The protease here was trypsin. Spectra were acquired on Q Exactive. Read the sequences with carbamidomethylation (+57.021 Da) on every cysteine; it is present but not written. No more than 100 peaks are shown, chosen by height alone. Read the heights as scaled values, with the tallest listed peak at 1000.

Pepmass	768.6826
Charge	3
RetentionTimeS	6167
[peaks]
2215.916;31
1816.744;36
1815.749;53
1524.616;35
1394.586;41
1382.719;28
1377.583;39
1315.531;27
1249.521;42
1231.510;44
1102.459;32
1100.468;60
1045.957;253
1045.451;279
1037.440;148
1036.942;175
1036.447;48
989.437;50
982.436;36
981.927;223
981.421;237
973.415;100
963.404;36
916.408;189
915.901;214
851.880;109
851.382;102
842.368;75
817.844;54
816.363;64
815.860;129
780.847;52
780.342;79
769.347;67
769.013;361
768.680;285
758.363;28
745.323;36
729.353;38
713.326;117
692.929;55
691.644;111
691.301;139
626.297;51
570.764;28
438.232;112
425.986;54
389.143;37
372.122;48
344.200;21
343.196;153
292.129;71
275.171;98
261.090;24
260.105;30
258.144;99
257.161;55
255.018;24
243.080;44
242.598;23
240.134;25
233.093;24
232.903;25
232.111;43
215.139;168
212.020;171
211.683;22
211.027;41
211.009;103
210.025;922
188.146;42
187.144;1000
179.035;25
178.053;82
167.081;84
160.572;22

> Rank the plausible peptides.
TIQMEAAARTEEMESGMYQK, almost certain

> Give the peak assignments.
275.171 = y2, 438.232 = y3, 626.297 = y5, 713.326 = y6, 842.368 = y7, 973.415 = y8, 1102.459 = y9, 780.342 = y13^2+, 815.860 = y14^2+, 851.382 = y15^2+, 915.901 = y16^2+, 981.421 = y17^2+, 1045.451 = y18^2+, 215.139 = b2, 343.196 = b3, 257.161 = y2-H2O, 258.144 = y2-NH3, 1036.447 = y18-H2O^2+, 1036.942 = y18-NH3^2+, 187.144 = a2, 768.680 = parent^3+, 232.111 = int. QM-CO, 233.093 = int. ME-CO, 243.080 = int. ME-H2O, 260.105 = int. QM, 261.090 = int. ME, 292.129 = int. YQ, 188.146 = a2 isotope, 344.200 = b3 isotope, 769.013 = parent^3+ isotope, 769.347 = parent^3+ 2nd isotope, 780.847 = y13^2+ isotope, 816.363 = y14^2+ isotope, 851.880 = y15^2+ isotope, 916.408 = y16^2+ isotope, 981.927 = y17^2+ isotope, 982.436 = y17^2+ 2nd isotope, 1037.440 = y18-NH3^2+ isotope, 1045.957 = y18^2+ isotope